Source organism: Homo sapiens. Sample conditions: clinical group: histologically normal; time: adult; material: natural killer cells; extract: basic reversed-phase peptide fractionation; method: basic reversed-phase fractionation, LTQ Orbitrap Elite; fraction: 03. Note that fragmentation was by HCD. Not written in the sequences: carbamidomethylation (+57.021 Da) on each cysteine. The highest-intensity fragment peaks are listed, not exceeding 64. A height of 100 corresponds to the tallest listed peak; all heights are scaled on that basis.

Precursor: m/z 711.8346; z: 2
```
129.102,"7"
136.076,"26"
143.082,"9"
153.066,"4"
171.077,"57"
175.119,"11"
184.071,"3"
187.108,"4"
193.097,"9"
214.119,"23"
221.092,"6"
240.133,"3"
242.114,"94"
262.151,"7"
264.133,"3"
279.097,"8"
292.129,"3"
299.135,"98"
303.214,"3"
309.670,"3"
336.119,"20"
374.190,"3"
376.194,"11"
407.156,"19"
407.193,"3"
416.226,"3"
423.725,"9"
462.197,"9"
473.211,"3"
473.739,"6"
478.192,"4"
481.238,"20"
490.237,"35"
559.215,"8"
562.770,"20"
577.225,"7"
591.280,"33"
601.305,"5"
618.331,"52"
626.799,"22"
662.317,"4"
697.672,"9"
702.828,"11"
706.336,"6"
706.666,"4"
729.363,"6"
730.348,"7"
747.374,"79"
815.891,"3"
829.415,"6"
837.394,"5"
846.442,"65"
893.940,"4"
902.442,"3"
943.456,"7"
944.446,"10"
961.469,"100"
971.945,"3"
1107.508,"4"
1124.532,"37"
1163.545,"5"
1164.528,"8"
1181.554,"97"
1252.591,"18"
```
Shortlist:
  [Acetyl]-AGAGYDVEKNNSR, probability 75%
Measured neutral mass: 1421.655 Da
Matched peaks: 175.119 y1 | 262.151 y2 | 376.194 y3 | 490.237 y4 | 618.331 y5 | 747.374 y6 | 374.190 y6^2+ | 846.442 y7 | 423.725 y7^2+ | 961.469 y8 | 481.238 y8^2+ | 1124.532 y9 | 562.770 y9^2+ | 1181.554 y10 | 591.280 y10^2+ | 1252.591 y11 | 626.799 y11^2+ | 171.077 b2 | 242.114 b3 | 299.135 b4 | 462.197 b5 | 577.225 b6 | 473.211 y4-NH3 | 601.305 y5-NH3 | 729.363 y6-H2O | 730.348 y6-NH3 | 829.415 y7-NH3 | 943.456 y8-H2O | 944.446 y8-NH3 | 1107.508 y9-NH3 | 1163.545 y10-H2O | 1164.528 y10-NH3 | 153.066 b2-H2O | 559.215 b6-H2O | 143.082 a2 | 214.119 a3 | 702.828 p-H2O^2+ | 193.097 int GY-CO | 221.092 int GY | 279.097 int YD | 292.129 int AGY | 336.119 int GYD | 407.156 int AGYD | 136.076 imm(Y)